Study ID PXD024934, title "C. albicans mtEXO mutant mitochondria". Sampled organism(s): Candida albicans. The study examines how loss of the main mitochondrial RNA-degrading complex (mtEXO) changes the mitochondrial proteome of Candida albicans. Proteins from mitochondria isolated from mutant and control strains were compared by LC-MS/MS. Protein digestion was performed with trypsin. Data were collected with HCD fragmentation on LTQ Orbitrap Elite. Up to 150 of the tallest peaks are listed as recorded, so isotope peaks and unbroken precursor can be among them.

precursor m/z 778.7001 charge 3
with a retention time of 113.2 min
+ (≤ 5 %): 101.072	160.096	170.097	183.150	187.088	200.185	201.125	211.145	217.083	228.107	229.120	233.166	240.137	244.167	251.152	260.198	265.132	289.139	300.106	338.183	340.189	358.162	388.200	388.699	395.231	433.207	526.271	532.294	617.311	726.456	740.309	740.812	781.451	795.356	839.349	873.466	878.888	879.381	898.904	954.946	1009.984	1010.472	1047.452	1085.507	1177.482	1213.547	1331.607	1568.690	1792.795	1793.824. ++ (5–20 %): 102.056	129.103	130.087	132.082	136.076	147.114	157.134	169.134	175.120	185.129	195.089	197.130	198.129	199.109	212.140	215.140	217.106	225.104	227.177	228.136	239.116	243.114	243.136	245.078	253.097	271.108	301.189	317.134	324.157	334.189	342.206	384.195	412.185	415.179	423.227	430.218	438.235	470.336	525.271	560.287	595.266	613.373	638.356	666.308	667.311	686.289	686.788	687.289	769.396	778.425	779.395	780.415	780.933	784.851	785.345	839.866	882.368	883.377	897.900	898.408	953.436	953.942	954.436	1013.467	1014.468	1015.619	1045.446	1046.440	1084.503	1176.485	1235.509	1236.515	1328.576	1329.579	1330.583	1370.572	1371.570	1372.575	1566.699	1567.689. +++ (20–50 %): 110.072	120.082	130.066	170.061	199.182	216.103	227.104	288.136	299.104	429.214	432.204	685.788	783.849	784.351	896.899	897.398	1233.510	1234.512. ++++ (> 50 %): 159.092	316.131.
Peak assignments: 316.131 b2, 159.092 immonium W, 110.072 immonium H, 199.182 internal-IL-CO, 1233.510 y10, 783.849 y13^2, 897.398 y15^2+i, 896.899 y15^2, 784.351 y13^2+i, 685.788 y11^2, 429.214 b3, 227.104 internal-PE, 288.136 a2, 1234.512 y10+i, 432.204 y3, 686.289 y11^2+i, 784.851 y13^2+2i, 897.900 y15^2+2i, 317.134 b2+i, 136.076 immonium Y, 1370.572 y11, 227.177 internal-IL, 953.942 y16^2+i, 898.408 y15^2+3i, 1371.570 y11+i, 199.109 internal-PE-CO, 1045.446 y8, 686.788 y11^2+2i, 1235.509 y10+2i, 415.179 y3-NH3, 169.134 internal-PV-CO, 1566.699 y13, 666.308 y5, 953.436 y16^2, 324.157 internal-PEP, 423.227 internal-PEPV, 175.120 y1, 1176.485 y9, 243.136 internal-EI, 215.140 internal-EI-CO, 954.436 y16^2+2i, 1567.689 y13+i, 334.189 internal-PVH, 430.218 b3+i, 1372.575 y11+2i, 595.266 y4, 560.287 internal-PEPVH, 1046.440 y8+i, 195.089 internal-HG, 102.056 immonium E, 839.866 y14-NH3^2, 197.130 internal-PV, 667.311 y5+i, 687.289 y11^2+3i, 1236.515 y10+3i, 160.096 immonium W+i, 289.139 a2+i, 1177.482 y9+i, 1568.690 y13+2i, 433.207 y3+i, 200.185 internal-IL-CO+i, 795.356 y6, 617.311 internal-PEPVHG, 211.145 internal-LP, 183.150 internal-LP-CO, 1792.795 y15, 217.083 internal-SE, 1009.984 y17^2, 1047.452 y8+2i, 228.107 internal-PE+i, 340.189 internal-LPE
Best candidate: WEILPEPVHGMYSEAYPC[Carbamidomethyl]R
Conf.: almost certain, 99%
Runners-up: none close
Modified residues: carbamidomethylation on C18
Calculated mass: 2333.0609 Da
Explained intensity: 64%
Cleavages seen: 13 of 18